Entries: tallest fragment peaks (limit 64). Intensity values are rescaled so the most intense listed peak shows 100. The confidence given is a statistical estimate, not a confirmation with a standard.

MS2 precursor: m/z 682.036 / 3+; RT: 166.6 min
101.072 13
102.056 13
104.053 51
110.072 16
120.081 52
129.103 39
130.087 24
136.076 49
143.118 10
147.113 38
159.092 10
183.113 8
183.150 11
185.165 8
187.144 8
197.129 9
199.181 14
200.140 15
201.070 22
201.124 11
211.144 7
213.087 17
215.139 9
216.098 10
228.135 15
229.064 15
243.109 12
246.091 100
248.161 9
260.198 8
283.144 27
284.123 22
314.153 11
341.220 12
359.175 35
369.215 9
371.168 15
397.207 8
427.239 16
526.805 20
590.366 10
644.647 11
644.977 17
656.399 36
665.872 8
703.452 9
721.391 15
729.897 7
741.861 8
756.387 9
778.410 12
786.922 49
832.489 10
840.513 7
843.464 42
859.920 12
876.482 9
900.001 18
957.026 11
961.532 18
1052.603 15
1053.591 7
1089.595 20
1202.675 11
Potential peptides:
1) MNLLNQQIQEELSRVTK	99%
Modified residues: none; Share of listed intensity explained: 57%; Backbone bonds with an ion: 14 of 16; Organism: Homo sapiens; Residues whose order the peaks leave open: S13-V15
Matched peaks: 101.072 [Imm-Q]; 102.056 [Imm-E]; 104.053 [Imm-M]; 129.103 [y1-H2O]; 130.087 [y1-NH3]; 147.113 [y1]; 183.113 [internal LS-H2O]; 200.140 [internal NL-CO]; 201.124 [internal LS]; 228.135 [internal NL]; 229.064 [b2-NH3]; 243.109 [internal NQ]; 246.091 [b2]; 248.161 [y2]; 341.220 [internal NLL]; 359.175 [b3]; 371.168 [internal NQQ]; 590.366 [y5]; 665.872 [y11++]; 703.452 [y6]; 721.391 [y12-NH3++]; 729.897 [y12++]; 778.410 [y13-NH3++]; 786.922 [y13++]; 832.489 [y7]; 843.464 [y14++]; 900.001 [y15++]; 957.026 [y16++]; 961.532 [y8]; 1089.595 [y9]; 1202.675 [y10]

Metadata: Sample source (organism): Homo sapiens. Sample conditions: method: Q Exactive, LC-MS/MS. Protease: trypsin. Fragmented using HCD.